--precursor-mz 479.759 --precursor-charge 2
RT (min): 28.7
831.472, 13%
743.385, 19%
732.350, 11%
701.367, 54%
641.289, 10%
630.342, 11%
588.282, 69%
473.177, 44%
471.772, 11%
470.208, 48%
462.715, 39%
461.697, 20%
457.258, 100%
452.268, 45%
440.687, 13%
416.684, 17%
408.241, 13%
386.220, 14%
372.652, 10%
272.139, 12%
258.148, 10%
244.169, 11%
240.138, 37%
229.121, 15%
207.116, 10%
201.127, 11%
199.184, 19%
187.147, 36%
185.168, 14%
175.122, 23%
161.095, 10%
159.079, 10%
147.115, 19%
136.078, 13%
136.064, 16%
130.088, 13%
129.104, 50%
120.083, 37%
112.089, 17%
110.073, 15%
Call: GTVISDNPR - 99%
Modified residues: none
Formula: C39H67N13O15
Monoisotopic mass: 957.4880 Da
Cleavages seen: 5 of 8
Source protein: Alanine--tRNA ligase (alaS, A0A1D2KAI1)
Precursor neutral mass: 957.503 Da
Cleavage: one end was not made by the enzyme
Annotated peaks: 112.09: imm R-NH3, 159.08: b2, 175.12: y1, 240.14: b3-H2O, 258.15: b3, 386.22: y3, 588.28: y5, 701.37: y6

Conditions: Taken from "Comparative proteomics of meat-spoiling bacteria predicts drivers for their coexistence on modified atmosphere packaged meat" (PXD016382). Sample details: material: bacterial cells; medium: meat simulation medium; time: exponential growth phase. The peptides result from digestion with trypsin. Fragmentation was carried out by HCD, with Q Exactive HF-X as the instrument.